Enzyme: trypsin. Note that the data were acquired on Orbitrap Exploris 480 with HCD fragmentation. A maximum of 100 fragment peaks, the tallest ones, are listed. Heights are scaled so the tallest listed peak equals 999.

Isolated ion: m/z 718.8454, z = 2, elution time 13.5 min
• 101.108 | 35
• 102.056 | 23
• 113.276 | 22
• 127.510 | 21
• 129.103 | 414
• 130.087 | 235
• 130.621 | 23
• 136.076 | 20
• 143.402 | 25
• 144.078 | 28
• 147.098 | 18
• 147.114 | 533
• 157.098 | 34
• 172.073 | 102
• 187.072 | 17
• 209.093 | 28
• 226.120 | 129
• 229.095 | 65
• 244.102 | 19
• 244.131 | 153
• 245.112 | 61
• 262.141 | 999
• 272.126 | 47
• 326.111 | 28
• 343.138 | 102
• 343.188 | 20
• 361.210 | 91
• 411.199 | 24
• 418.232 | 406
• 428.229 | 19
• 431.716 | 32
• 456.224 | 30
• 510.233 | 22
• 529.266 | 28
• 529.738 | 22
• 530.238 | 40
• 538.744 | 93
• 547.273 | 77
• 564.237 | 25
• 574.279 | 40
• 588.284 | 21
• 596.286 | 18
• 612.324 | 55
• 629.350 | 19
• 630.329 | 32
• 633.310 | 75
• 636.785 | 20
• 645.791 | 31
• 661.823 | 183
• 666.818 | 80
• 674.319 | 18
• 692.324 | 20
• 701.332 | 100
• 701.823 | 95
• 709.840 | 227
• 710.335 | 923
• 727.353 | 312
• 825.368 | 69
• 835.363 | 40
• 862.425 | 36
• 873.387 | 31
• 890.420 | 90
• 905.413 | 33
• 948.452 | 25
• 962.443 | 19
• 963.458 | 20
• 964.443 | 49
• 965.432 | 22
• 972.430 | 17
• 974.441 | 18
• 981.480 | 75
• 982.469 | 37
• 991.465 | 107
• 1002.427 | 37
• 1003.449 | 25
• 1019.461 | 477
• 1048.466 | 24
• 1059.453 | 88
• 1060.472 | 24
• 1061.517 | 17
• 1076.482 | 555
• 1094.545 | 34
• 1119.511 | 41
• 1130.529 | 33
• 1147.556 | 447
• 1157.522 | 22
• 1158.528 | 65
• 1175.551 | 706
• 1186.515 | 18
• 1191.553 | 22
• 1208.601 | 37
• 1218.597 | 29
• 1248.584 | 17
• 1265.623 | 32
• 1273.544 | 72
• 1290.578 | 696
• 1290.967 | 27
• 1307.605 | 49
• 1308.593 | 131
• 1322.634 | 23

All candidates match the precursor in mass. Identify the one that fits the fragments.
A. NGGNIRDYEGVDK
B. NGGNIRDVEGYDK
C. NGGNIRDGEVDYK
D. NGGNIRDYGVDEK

Best fit: A

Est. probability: 0.99
Peak identities:
* 147.114 = y1
* 262.141 = y2
* 361.210 = y3
* 418.232 = y4
* 547.273 = y5
* 710.335 = y6
* 825.368 = y7
* 1094.545 = y9
* 1208.601 = y10
* 1265.623 = y11
* 633.310 = y11(2+)
* 1322.634 = y12
* 661.823 = y12(2+)
* 172.073 = b2
* 229.095 = b3
* 343.138 = b4
* 456.224 = b5
* 612.324 = b6
* 727.353 = b7
* 890.420 = b8
* 1019.461 = b9
* 510.233 = b9(2+)
* 1076.482 = b10
* 538.744 = b10(2+)
* 1175.551 = b11
* 588.284 = b11(2+)
* 1290.578 = b12
* 645.791 = b12(2+)
* 129.103 = y1-H2O
* 130.087 = y1-NH3
* 244.131 = y2-H2O
* 245.112 = y2-NH3
* 529.266 = y5-H2O
* 692.324 = y6-H2O
* 963.458 = y8-H2O
* 964.443 = y8-NH3
* 596.286 = y10-NH3(2+)
* 1248.584 = y11-NH3
* 326.111 = b4-NH3
* 873.387 = b8-NH3
* 1002.427 = b9-NH3
* 1059.453 = b10-NH3
* 529.738 = b10-H2O(2+)
* 1158.528 = b11-NH3
* 1273.544 = b12-NH3
* 636.785 = b12-H2O(2+)
* 144.078 = a2
* 428.229 = a5
* 862.425 = a8
* 991.465 = a9
* 1147.556 = a11
* 709.840 = precursor-H2O(2+)
* 157.098 = internal GV
* 187.072 = internal EG
* 272.126 = internal GVD
* 101.108 = Imm-K
* 102.056 = Imm-E
* 136.076 = Imm-Y